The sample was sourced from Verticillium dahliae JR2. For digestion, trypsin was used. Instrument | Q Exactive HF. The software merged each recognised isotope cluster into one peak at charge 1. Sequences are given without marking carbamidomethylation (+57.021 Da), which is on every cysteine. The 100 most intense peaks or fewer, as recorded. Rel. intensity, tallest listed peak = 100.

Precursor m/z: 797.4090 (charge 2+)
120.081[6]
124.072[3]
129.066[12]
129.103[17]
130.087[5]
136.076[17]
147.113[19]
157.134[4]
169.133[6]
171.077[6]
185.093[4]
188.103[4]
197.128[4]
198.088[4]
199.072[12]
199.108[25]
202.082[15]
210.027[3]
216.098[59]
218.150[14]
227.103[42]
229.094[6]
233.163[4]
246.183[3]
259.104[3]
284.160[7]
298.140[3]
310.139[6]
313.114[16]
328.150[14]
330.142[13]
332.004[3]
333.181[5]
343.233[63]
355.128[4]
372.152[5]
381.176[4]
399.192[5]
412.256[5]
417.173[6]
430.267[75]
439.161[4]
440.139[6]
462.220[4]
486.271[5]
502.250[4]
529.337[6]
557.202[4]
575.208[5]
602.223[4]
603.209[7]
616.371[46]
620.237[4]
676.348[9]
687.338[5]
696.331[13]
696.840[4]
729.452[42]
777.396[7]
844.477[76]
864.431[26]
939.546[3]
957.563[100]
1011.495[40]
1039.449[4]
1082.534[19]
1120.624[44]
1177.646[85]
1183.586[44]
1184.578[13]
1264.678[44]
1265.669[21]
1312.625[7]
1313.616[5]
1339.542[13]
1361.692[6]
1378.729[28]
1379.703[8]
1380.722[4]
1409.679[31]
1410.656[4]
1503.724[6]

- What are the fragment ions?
  147.11  y1
218.15  y2
333.18  y3
462.22  y4
676.35  y6
777.40  y7
864.43  y8
1011.50  y9
1082.53  y10
1183.59  y11
1312.63  y12
1409.68  y13
129.10  y1-H2O
130.09  y1-NH3
696.33  y13-H2O^2+
157.13  a2
120.08  imm(F)

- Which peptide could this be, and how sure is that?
  1. LAPETAFSTTLEDAK - 90%

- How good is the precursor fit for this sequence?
  Error in ppm: +6.3 (calculated m/z 797.4040).